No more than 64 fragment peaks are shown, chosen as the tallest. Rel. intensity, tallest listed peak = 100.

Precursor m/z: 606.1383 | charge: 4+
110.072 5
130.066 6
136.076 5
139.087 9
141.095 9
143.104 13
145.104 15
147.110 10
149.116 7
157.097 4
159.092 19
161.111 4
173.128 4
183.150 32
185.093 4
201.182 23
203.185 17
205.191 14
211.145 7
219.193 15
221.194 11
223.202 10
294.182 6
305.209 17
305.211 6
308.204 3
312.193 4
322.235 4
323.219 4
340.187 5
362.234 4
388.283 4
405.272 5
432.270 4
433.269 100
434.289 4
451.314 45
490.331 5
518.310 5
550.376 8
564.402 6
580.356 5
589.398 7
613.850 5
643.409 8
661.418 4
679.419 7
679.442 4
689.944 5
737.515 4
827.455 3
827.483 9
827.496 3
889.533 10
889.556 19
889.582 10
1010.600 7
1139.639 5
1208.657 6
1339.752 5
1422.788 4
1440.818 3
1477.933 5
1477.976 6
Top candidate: [+304.2054]-QPITTVVGK[+304.2054]PIEVK[+304.2054]
Estimated confidence: 0.90
PTMs: an iTRAQ 8-plex tag on the N-terminus, an iTRAQ 8-plex tag on K9 and an iTRAQ 8-plex tag on K14
Precursor mass error: +4.4 ppm
Share of listed intensity explained: 35%
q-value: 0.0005
Protein: Acyltransferase (MOGAT2, A0ABI7ZTX3)
Location: 278-291
Neutral mass: 2420.524 Da
Stretches of unproven order: P2-I3, T4-V6, G8-K9, P10-I11
Peak labels: intact tag 305.211 | a1 405.272 | b1 433.269 | y1-NH3 434.289 | y1 451.314 | y2 550.376 | b3 643.409 | y3-H2O 661.418 | y3 679.419 | y7++ 689.944 | b5-H2O 827.496 | y5 889.556 | y8 1477.976

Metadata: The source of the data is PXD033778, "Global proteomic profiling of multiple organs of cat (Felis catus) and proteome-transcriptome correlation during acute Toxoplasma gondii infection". Sampled organism(s): Felis catus. Sample conditions: time: 7 days post-infection. Protease: trypsin. Acquisition was done on TripleTOF 5600.